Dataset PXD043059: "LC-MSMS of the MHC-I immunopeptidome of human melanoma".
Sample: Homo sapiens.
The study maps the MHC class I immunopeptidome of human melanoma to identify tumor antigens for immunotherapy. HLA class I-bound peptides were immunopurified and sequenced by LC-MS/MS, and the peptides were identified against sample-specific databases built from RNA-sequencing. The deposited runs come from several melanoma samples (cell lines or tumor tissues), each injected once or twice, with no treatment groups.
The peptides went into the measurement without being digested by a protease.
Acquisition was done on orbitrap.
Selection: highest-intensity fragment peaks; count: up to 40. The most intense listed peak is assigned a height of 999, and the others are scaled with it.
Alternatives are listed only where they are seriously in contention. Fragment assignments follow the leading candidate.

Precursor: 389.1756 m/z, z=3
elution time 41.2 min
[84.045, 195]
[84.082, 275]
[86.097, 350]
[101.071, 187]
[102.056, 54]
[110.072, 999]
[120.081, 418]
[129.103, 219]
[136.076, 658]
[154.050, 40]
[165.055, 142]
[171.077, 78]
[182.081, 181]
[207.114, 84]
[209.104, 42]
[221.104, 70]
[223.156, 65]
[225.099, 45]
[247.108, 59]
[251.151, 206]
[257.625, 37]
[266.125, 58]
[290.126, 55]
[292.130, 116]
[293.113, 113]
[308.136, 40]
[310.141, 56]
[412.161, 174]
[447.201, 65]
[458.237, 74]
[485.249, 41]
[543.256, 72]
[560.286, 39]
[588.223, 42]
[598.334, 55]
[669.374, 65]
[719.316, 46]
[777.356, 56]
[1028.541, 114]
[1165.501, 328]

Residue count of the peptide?
9 residues in total.

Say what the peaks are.
y1 182.081
y2 310.141
y3 447.201
y4 560.286
b6 719.316
y2-18 292.130
y2-17 293.113
y4-17 543.256
y6-17 777.356
b2-64 171.077
b3-64 308.136
b5-18 588.223
int(LH-28) 223.156
int(HS) 225.099
int(LH) 251.151
int(HQ) 266.125
int(HSFL) 485.249
imm Q-17 84.045
imm L/I 86.097
imm Q 101.071
imm H 110.072
imm F 120.081
imm Y 136.076

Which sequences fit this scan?
1. SM[+15.9949]HSFLHQY | 0.99

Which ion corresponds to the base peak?
Peak at m/z 110.072, assigned imm H: the immonium ion of histidine.

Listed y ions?
y1, y2, y3 and y4.

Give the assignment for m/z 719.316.
The peak at m/z 719.316 is assigned to b6, which represents the first 6 residues (SMHSFL), charge 1+.

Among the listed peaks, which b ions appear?
b6.